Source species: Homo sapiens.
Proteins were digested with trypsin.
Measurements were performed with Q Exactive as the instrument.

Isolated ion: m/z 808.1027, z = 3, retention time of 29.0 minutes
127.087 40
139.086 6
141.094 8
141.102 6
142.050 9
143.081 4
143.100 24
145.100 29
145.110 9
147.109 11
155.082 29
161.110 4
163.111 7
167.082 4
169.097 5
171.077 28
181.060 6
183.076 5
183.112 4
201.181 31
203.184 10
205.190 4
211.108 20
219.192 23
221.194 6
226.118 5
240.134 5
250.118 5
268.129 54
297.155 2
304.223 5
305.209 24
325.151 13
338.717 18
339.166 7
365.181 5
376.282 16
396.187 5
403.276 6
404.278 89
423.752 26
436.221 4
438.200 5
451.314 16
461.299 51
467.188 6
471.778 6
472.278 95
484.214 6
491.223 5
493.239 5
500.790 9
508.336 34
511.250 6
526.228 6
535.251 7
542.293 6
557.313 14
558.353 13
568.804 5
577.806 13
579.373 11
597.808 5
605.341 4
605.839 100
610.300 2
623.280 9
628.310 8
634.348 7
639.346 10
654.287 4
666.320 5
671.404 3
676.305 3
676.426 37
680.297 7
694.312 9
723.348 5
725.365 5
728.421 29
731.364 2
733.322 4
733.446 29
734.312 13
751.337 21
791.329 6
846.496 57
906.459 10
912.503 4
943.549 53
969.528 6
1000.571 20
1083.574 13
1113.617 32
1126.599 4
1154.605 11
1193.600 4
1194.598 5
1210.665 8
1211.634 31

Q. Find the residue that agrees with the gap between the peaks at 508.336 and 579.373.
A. The gap equals 71.037 and corresponds to alanine (A), which has a residue mass of 71.037.

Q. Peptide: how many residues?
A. Number of residues: 21.

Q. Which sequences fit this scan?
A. [iTRAQ8plex]-TGPPGPSGISGPP[Oxidation]GPP[Oxidation]GPAGK[iTRAQ8plex], 90%

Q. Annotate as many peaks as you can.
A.
* 451.31 = y1
* 508.34 = y2
* 579.37 = y3
* 676.43 = y4
* 338.72 = y4++
* 733.45 = y5
* 846.50 = y6
* 423.75 = y6++
* 943.55 = y7
* 472.28 = y7++
* 1000.57 = y8
* 500.79 = y8++
* 1113.62 = y9
* 557.31 = y9++
* 1210.67 = y10
* 605.84 = y10++
* 634.35 = y11++
* 226.12 = internal-GPA
* 268.13 = internal-GPP[Oxidation]
* 325.15 = internal-GPP[Oxidation]G
* 339.17 = internal-PGPS
* 365.18 = internal-PP[Oxidation]GP
* 396.19 = internal-PGPSG
* 436.22 = internal-PPGPS
* 438.20 = internal-P[Oxidation]GPP[Oxidation]G
* 493.24 = internal-PPGPSG
* 535.25 = internal-PP[Oxidation]GPP[Oxidation]G
* 305.21 = cleaved tag